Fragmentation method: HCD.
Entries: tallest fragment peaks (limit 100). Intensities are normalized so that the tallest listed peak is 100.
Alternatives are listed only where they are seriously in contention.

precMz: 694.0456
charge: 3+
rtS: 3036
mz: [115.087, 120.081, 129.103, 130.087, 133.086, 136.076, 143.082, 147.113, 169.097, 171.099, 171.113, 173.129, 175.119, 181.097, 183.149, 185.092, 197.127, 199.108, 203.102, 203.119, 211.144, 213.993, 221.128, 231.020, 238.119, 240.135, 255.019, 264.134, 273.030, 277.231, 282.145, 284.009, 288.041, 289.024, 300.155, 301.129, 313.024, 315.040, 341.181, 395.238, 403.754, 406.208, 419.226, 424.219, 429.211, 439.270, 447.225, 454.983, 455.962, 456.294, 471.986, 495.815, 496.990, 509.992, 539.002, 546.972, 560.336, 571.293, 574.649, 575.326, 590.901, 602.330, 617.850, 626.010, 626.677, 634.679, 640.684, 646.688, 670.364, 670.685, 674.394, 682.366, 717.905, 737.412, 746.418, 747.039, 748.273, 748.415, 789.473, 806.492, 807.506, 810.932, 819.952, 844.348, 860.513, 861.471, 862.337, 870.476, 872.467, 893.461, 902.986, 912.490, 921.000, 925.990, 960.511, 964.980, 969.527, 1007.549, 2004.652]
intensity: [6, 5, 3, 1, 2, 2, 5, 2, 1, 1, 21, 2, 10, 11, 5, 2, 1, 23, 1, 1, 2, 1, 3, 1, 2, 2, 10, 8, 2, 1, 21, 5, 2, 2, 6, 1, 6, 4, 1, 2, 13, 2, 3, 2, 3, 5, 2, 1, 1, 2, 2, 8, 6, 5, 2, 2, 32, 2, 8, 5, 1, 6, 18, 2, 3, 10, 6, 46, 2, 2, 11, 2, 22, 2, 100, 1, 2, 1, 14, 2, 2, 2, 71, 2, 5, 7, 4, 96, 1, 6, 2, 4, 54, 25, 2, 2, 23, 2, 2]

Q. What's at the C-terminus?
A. R = arginine.

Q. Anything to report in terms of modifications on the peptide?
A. None to report.

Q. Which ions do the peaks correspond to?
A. a2 at 115.087; immonium F at 120.081; b2 at 143.082; AP internal at 169.097; PT-28 internal at 171.113; y1 at 175.119; PT-18 internal at 181.097; PL-28 internal at 183.149; TT-18 internal at 185.092; PT internal at 199.108; TT internal at 203.102; PL internal at 211.144; b3 at 240.135; PTT-18 internal at 282.145; PTT internal at 300.155; b4 at 341.181; y7-17^2+ at 395.238; y7^2+ at 403.754; b5-18 at 424.219; y8^2+ at 439.270; PTTF internal at 447.225; y4 at 456.294; y9^2+ at 495.815; y10^2+ at 560.336; b6-18 at 571.293; y11^2+ at 617.850; y18^3+ at 646.688; y19^3+ at 670.364; y12^2+ at 674.394; y13^2+ at 717.905; y14-18^2+ at 737.412; y14^2+ at 746.418; y7-17 at 789.473; y15^2+ at 819.952; y8-17 at 860.513; y16-18^2+ at 861.471; y16^2+ at 870.476; y17-17^2+ at 912.490; y17^2+ at 921.000; y18^2+ at 969.527

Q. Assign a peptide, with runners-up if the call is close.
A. AAPTTFGSLDELAPPRPLAR, probability 99%